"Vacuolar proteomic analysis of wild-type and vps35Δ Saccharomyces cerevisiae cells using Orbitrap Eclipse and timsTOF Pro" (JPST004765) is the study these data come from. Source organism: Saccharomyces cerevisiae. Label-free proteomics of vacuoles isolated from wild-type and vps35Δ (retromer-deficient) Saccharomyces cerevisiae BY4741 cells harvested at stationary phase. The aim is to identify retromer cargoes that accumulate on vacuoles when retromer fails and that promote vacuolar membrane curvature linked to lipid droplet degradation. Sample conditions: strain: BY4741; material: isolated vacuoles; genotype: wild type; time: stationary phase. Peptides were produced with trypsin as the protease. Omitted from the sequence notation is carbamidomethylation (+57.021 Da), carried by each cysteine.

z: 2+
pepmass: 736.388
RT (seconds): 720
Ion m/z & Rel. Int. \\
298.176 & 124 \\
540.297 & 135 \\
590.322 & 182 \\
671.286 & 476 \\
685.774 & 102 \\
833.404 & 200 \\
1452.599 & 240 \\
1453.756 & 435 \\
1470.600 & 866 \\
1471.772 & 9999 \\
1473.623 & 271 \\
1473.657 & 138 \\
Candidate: SPLLEVQDRETGK (0.90)
Modifications: none
Chemical formula: C62H106N18O23
Explained intensity: 81%
Bonds covered: 4 of 12
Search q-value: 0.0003
From protein: Glutathione S-transferase 1 (GTT1, P40582)
Taxon: Saccharomyces cerevisiae
Measured neutral mass: 1470.761 Da
Residues whose order the peaks leave open: S1-L3, L4-E5, Q7-D8, R9-K13
Assigned peaks:
1471.77  parent
833.40  y7
590.32  y5
540.30  b5
298.18  b3